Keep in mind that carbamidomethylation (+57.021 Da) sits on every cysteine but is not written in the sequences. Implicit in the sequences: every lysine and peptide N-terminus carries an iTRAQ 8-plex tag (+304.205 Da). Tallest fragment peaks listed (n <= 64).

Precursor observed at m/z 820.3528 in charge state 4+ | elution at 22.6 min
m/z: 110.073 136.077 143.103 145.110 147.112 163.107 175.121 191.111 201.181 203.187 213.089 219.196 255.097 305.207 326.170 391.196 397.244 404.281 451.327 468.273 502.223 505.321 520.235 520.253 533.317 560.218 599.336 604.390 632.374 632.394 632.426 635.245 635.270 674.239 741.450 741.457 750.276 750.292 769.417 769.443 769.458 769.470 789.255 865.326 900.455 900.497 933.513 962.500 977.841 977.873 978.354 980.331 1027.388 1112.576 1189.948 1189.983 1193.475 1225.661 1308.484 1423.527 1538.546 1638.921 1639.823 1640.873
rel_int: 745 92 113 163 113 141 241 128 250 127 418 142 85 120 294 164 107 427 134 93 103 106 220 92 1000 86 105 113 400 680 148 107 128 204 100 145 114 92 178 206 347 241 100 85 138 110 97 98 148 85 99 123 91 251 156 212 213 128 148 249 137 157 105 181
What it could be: {"VEVHMPDLVTGEEN[+0.9840]DDGRDDDDESER": 0.95}
Modifications: deamidation on N14
Precursor error: -8.7 ppm
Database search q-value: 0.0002
Labelled peaks: b2 533.317 | imm(H) 110.073 | b3 632.394 | b1 404.281 | internal-PD 213.089 | b4 769.458 | internal-PDL 326.170 | b7 1112.576 | y12 1423.527 | y1 175.121 | y4 520.235 | y10 1193.475 | y21^2+ 1189.983 | y3 391.196 | y17^2+ 977.841 | y11 1308.484 | a4 741.457 | y13 1538.546 | b8 1225.661 | y5 635.270 | y8 980.331 | a3 604.390 | b5 900.497 | a2 505.321 | y4-H2O 502.223 | y6 750.292 | y18^2+ 1027.388 | y9-NH3^2+ 560.218 | y7 865.326

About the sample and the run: The sample material stems from Arachis hypogaea. Sample details: run type: fraction series; material: shell; extract: high-pH reversed-phase peptide fraction; itraq channels: mixed treatment conditions. Digestion was done with trypsin. Tandem mass spectra were obtained on TripleTOF 5600.